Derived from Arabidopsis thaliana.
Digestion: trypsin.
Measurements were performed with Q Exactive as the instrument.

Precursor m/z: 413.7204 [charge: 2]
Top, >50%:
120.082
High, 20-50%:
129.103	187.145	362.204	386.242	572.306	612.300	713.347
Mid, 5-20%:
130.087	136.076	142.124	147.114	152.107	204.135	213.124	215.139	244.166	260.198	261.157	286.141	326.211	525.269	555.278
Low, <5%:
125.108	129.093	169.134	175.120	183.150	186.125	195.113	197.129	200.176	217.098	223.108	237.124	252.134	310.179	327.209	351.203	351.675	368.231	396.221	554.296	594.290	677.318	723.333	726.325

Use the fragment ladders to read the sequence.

The precursor's neutral mass is 825.426 Da, given m/z 413.7204 and charge 2+.

y series, reading in from the C-terminus, initial value water plus a proton (19.018):
y1 147.114: +128.096 = K
y2 204.135: +57.021 = G
y3 261.157: +57.022 = G
y4 362.204: +101.047 = T
y5 525.269: +163.065 = Y
y6 612.300: +87.031 = S
y7 713.347: +101.047 = T
Subtract the last y ion from the whole peptide (MH+): 113.09 = L/I

Peptide: LTSYTGGK | calculated mass: 825.423 Da. Telling L from I takes more than these masses.

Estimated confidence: high, 99%
Fragment ions: 129.10 [y1-H2O], 130.09 [y1-NH3], 136.08 [imm(Y)], 147.11 [y1], 186.13 [y2-H2O], 187.15 [a2], 197.13 [b2-H2O], 204.14 [y2], 215.14 [b2], 261.16 [y3], 362.20 [y4], 525.27 [y5], 594.29 [y6-H2O], 612.30 [y6], 713.35 [y7]